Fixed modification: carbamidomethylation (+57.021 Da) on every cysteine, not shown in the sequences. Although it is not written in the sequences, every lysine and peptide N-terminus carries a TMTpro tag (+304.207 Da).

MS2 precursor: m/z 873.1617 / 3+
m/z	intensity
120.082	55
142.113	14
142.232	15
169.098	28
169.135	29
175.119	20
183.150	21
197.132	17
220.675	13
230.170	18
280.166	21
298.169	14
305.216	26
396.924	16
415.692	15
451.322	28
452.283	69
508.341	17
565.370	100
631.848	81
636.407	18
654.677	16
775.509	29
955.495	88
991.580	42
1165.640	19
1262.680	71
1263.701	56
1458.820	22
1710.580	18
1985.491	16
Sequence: FIPLSEPAPVPPIPNEQQLAR
ID confidence: very likely, 90%
Mods: only the fixed ones | Formula: C115[13C]7H194N28[15N]2O33 | Calculated mass: 2616.4600 Da | Share of listed intensity explained: 64% | Protein match: COP9 signalosome complex subunit 8 (Cops8, Q8VBV7) | Species: Mus musculus | Precursor neutral mass: 2616.463 Da
Labelled peaks:
120.082	immonium F
169.098	int PA
175.119	y1
305.216	whole tag
452.283	b1
565.370	b2
631.848	y11++
775.509	b4
955.495	y8
991.580	b6
1165.640	y10
1262.680	y11
1458.820	y13

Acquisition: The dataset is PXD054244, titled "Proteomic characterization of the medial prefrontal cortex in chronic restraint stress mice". The biological material was derived from Mus musculus. The sample: material: medial prefrontal cortex. Digestion of the proteins employed trypsin. The experiment used Orbitrap Fusion Lumos as its mass spectrometer.